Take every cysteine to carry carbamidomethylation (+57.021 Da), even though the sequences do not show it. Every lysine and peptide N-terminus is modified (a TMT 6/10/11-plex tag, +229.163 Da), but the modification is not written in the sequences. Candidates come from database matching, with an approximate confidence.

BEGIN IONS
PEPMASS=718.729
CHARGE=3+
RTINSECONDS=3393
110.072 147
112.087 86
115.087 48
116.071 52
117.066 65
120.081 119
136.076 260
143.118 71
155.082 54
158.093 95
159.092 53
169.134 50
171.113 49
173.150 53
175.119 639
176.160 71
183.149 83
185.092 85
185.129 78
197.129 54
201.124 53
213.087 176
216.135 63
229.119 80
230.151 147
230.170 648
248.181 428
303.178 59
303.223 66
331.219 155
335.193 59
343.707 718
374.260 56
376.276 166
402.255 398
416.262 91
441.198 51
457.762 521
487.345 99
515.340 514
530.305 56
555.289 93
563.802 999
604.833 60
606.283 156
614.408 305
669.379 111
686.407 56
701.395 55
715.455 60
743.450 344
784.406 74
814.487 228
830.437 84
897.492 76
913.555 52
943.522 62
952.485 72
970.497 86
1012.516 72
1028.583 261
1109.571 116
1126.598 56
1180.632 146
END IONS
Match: TAIVEAVDPDLDNRLQR (near certain, 99%)
Modifications: only the fixed ones
Calculated monoisotopic mass: 2153.1643 Da
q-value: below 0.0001
Organism: Synechococcus elongatus
Neutral mass: 2153.165 Da
What each peak is: 112.09 is imm(R-NH3) | 143.12 is AV-CO internal | 158.09 is y1-NH3 | 171.11 is AV internal | 175.12 is y1 | 185.09 is DP-CO internal | 185.13 is AI internal | 201.12 is VE-CO internal | 213.09 is DP internal | 229.12 is VE internal | 230.17 is whole tag | 303.18 is y2 | 303.22 is a1 | 331.22 is b1 | 335.19 is y5-NH3 2+ | 343.71 is y5 2+ | 374.26 is a2 | 402.26 is b2 | 416.26 is y3 | 441.20 is DPDL internal | 457.76 is y7 2+ | 487.35 is a3 | 515.34 is b3 | 555.29 is y9-NH3 2+ | 563.80 is y9 2+ | 614.41 is b4 | 669.38 is y5-NH3 | 686.41 is y5 | 715.46 is a5 | 743.45 is b5 | 784.41 is y6-NH3 | 814.49 is b6 | 897.49 is y7-NH3 | 913.56 is b7 | 1012.52 is y8-NH3 | 1028.58 is b8 | 1109.57 is y9-NH3 | 1126.60 is y9

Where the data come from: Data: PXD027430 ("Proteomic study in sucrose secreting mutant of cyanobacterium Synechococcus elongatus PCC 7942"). Sample source (organism): Synechococcus elongatus PCC 7942 = FACHB-805. The sample: strain: PCC 7942. The digesting enzyme was trypsin. Instrument for these spectra: Q Exactive HF.